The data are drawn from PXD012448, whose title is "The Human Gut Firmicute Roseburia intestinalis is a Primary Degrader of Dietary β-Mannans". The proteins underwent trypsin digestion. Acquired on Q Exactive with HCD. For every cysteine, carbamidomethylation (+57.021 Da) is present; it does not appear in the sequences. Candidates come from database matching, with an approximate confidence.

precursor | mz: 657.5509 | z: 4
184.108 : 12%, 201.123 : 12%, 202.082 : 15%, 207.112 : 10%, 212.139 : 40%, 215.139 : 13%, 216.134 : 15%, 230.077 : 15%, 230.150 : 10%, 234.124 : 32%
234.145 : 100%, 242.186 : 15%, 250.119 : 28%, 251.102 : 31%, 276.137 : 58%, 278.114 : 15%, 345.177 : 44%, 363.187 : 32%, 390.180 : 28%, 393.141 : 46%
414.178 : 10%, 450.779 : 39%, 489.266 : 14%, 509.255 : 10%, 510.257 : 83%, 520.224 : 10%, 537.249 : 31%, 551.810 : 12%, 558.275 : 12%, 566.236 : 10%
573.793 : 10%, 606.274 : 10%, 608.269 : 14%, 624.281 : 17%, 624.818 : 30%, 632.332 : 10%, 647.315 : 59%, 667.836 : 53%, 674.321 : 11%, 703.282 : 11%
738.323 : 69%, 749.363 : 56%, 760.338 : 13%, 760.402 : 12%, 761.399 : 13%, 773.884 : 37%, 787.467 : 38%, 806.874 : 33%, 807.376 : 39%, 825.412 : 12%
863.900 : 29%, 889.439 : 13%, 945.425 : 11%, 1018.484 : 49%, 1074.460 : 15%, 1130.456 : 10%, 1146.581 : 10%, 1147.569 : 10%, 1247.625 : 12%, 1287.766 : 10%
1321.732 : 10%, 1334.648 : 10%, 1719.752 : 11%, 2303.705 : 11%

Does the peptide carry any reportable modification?
Yep: oxidation on M1.

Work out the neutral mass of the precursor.
(m/z − 1.00728) × 4 = 2626.174 Da.

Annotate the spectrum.
234.145,y2 +SK
363.187,y3 +E
510.257,y4 +F
647.315,y5 +H
760.402,y6 +L
889.439,y7 +E
1018.484,y8 +E
1146.581,y9 +K
573.793,y9^2
1247.625,y10 +T
1334.648,y11 +S
667.836,y11^2
749.363,y12^2 +Y
806.874,y13^2 +D
863.900,y14^2 +N
945.425,y15^2 +Y
276.137,b2 +M[Oxidation]K
390.180,b3 +N
537.249,b4 +F
624.281,b5 +S
738.323,b6 +N
1130.456,b9 +YND
216.134,y2-18
345.177,y3-18
212.139,b2-64
520.224,b4-17
606.274,b5-18
674.321,b6-64
509.255,a4
202.082,int SN
230.077,int ND
230.150,int TK
250.119,int NY-28
251.102,int YS
278.114,int NY
393.141,int YND
414.178,int HFE
807.376,y13^2 isotope

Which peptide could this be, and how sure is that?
{"M[Oxidation]KNFSNYNDYSTKEELHFESK": "high, 99%"}

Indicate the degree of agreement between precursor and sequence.
Using the theoretical m/z of 657.5484, one obtains an error of +3.8 ppm.

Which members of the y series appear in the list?
y2, y3, y4, y5, y6, y7, y8, y9, y10, y11, y12, y13, y14 and y15.